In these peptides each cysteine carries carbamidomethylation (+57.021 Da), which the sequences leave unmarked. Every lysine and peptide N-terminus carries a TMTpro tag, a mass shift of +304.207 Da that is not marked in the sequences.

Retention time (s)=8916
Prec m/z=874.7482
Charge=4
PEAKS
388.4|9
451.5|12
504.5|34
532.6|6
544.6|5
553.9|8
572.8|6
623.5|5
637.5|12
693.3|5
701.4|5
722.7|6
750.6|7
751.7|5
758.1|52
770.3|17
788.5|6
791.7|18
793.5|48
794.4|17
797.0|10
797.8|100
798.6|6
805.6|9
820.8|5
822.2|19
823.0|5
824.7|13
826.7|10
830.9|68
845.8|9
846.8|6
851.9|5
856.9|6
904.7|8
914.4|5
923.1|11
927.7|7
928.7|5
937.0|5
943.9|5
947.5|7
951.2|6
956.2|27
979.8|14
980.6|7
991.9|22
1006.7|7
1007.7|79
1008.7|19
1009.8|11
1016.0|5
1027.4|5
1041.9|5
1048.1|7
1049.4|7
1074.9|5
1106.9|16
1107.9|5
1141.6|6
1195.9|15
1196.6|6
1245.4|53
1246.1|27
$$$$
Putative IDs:
- VNLTLADLEQLAGSDLKVPNEDTK (confidence 0.90)
Mods: only the fixed ones
Chemical formula: C135[13C]21H262N32[15N]6O50
Monoisotopic mass: 3494.9654 Da
Matched intensity: 49%
Bonds covered: 9 of 23
Source protein: Nucleolar protein 8 (NOL8, Q76FK4)
Taxon: Homo sapiens
Precursor neutral mass: 3494.964 Da
Order not shown by the fragments: V1-L5, A6-L11, S14-D15, P19-T23
Assigned peaks: y1 at 451.5 | y6 2+ at 504.5 | b11 2+ at 758.1 | y8 2+ at 770.3 | b12 2+ at 793.5 | b13 2+ at 822.2 | y9 2+ at 826.7 | b5 at 845.8 | b5 iso1 at 846.8 | b15 2+ at 923.1 | y12 2+ or y21 3+ at 956.2 | b16 2+ at 979.8 | y13 2+ at 991.9 | y6 at 1007.7 | y6 iso1 at 1008.7 | y7 at 1106.9 | y7 iso1 at 1107.9 | b17 2+ at 1195.9 | b18 2+ at 1245.4

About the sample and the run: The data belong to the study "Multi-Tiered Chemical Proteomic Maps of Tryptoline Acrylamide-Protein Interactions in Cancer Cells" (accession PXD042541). The origin of the sample is Homo sapiens. The sample: strain: Ramos; material: cells. Protein cleavage by trypsin. Frag. method: CID. Low-resolution MS/MS; allow 0.5 m/z on fragment masses.